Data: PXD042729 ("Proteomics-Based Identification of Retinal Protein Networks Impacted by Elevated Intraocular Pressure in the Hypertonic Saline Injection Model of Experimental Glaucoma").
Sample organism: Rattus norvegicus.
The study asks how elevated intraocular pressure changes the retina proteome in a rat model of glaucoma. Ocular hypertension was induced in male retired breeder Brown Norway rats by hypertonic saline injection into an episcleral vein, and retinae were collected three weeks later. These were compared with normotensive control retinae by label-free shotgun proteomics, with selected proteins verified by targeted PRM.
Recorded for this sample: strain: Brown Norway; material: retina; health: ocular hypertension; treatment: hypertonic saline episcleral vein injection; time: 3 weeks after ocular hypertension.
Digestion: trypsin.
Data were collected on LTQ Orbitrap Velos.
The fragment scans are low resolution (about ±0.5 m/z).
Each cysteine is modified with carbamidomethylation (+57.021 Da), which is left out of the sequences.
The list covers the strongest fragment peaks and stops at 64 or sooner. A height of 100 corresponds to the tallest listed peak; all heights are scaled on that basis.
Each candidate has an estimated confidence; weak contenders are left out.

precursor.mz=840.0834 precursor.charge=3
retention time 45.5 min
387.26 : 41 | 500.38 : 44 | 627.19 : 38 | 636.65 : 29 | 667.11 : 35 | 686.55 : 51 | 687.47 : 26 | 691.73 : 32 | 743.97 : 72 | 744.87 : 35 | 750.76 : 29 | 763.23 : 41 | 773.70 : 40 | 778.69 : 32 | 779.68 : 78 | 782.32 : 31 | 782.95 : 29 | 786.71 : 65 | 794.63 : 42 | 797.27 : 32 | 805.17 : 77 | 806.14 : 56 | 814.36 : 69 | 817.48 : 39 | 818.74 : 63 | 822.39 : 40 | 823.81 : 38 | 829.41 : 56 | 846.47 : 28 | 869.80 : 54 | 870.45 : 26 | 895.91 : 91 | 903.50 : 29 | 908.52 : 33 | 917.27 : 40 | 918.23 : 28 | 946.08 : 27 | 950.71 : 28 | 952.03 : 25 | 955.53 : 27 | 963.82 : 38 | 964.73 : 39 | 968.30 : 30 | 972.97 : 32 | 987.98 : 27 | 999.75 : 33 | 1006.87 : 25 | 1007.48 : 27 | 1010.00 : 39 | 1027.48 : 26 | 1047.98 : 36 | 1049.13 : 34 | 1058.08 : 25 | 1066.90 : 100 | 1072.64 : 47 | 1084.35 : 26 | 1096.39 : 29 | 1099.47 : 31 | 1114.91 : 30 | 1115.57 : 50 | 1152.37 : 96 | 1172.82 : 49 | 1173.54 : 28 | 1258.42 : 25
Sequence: TNCELYEKLGEYGFQN(deam)AILVR (fairly high); else TNCELYEKLGEYGFQ(deam)NAILVR (very low)
These differ only in where the modification sits.
Modifications: deamidation on N16
Elemental formula: C112H172N28O36S
Calculated mass: 2517.2210 Da
Matched intensity: 31%
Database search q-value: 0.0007
Protein: Albumin (Alb, A0A0G2JSH5)
Neutral mass: 2517.228 Da
Order taken from the database: T1-N2, C3-E4, L5-Y6, K8-Y12, N16-A17, L19-V20
Fragment ions (best match): 387.26 is y3, 500.38 is y4, 686.55 is y6, 687.47 is y6 iso1, 750.76 is b12^2, 779.68 is b13^2, 805.17 is y14^2, 814.36 is y7, 869.80 is y15^2, 917.27 is b15^2, 1007.48 is y17^2, 1010.00 is b17^2, 1066.90 is b18^2, 1152.37 is y19^2, 1172.82 is b20^2